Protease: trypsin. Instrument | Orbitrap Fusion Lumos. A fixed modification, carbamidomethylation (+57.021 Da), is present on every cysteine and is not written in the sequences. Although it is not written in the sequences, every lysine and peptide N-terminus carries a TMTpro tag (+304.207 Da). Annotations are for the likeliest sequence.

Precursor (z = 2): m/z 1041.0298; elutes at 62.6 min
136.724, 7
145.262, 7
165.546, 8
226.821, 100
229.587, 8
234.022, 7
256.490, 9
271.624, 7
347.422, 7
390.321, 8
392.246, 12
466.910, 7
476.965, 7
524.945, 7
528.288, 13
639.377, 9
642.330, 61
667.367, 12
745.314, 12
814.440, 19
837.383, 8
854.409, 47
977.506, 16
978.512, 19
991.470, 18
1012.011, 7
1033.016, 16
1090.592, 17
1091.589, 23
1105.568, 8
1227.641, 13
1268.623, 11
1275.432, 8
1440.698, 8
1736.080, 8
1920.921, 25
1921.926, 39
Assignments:
y4	528.29
y5 +N	642.33
y7 +PD	854.41
y8 +H	991.47
b1 +S	392.25
b3 +QF	667.37
b4 +F	814.44
b5 +Y	977.51
b6 +I	1090.59
b7 +H	1227.64
y7-NH3	837.38
a3	639.38
b5 isotope	978.51
b6 isotope	1091.59
Likeliest peptide: SQFFYIHPDNPQQR
Estimated confidence: confident
Runners-up: -
PTMs: only the fixed ones
Mass error: -0.0 ppm
Cleavages seen: 8 of 13
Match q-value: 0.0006
Precursor neutral mass: 2080.045 Da